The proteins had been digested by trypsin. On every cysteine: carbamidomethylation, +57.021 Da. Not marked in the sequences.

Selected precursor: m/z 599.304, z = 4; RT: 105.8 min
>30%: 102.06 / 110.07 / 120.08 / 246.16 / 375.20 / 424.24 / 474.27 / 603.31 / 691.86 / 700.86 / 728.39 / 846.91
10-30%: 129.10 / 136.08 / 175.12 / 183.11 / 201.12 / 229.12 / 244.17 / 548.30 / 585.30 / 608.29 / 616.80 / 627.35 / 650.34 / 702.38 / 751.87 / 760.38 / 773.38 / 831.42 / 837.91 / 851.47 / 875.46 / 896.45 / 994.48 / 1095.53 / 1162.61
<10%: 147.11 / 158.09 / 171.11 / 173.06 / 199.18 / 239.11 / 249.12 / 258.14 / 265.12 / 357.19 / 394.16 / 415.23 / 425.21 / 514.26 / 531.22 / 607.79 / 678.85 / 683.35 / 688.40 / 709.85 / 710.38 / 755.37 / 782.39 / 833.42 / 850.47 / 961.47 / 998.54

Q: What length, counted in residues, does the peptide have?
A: It contains 20 residues.

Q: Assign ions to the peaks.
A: imm(F) 120.08, b14++ 846.91, y5 603.31, y4 474.27, y2 246.16, y3 375.20, b6 728.39, imm(H) 110.07, b12-H2O++ 691.86, b12++ 700.86, imm(E) 102.06, y9 1095.53, b5 627.35, imm(Y) 136.08, b10 1162.61, b14-H2O++ 837.91, b13-H2O++ 773.38, internal EV-CO 201.12, y1 175.12, y10++ 616.80, y6 702.38, y13++ 760.38, b15++ 896.45, b11++ 650.34, y7 831.42, y5-H2O 585.30, y8 994.48, internal EV 229.12, b7 875.46, a2 199.18, b13++ 782.39, internal HTYE 531.22, y12++ 709.85, y3-H2O 357.19, internal LRED 514.26, y10-H2O++ 607.79, internal HT 239.11, internal TY 265.12, b6-H2O 710.38, internal TSVH 425.21, internal TF 249.12, y1-NH3 158.09, internal TYE 394.16

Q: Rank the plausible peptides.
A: ILREDTFTSVHTYEVEVEAR (prob. 0.99)

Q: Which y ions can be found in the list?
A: y1, y2, y3, y4, y5, y6, y7, y8, y9, y10, y12 and y13.